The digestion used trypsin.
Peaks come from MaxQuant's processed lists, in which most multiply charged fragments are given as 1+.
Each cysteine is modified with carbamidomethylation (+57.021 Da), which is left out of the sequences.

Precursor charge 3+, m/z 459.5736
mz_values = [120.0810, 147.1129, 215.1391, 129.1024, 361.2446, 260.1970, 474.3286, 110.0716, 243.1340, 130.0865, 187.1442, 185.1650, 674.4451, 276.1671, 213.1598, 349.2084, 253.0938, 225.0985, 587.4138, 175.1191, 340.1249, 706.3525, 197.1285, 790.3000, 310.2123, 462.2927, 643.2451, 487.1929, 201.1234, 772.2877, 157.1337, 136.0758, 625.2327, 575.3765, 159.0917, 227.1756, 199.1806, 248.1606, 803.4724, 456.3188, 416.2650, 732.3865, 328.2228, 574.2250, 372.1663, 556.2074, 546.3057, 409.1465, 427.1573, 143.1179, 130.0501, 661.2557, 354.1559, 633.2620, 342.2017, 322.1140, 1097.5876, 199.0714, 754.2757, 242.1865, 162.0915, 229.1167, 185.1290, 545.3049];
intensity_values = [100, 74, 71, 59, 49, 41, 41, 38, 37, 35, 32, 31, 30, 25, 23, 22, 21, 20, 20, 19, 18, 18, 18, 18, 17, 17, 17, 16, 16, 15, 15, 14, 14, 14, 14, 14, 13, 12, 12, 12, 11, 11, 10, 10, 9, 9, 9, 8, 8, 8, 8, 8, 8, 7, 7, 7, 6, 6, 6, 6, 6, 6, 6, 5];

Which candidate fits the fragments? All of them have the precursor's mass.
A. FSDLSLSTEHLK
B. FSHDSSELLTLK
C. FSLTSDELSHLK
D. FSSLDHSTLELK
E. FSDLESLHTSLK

B; FSHDSSELLTLK. Matched b and y ion counts: 2 for A, 10 for B, 2 for C, 2 for D and 2 for E.

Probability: 99%
Annotation: imm. F (120.0810) | y1 (147.1129) | internal LT (215.1391) | y1-H2O (129.1024) | y3 (361.2446) | y2 (260.1970) | y4 (474.3286) | imm. H (110.0716) | internal EL (243.1340) | y1-NH3 (130.0865) | internal LT-CO (187.1442) | internal HD (253.0938) | internal SH (225.0985) | y5 (587.4138) | internal SHD (340.1249) | internal LT-H2O (197.1285) | b7 (790.3000) | internal LLT-H2O (310.2123) | b6-H2O (643.2451) | b4 (487.1929) | b7-H2O (772.2877) | internal LL (227.1756) | internal LL-CO (199.1806) | y4-H2O (456.3188) | internal LLT (328.2228) | b5 (574.2250) | b3 (372.1663) | internal SHDS (427.1573) | b6 (661.2557) | b3-H2O (354.1559) | a6 (633.2620) | internal SHD-H2O (322.1140) | y2-H2O (242.1865)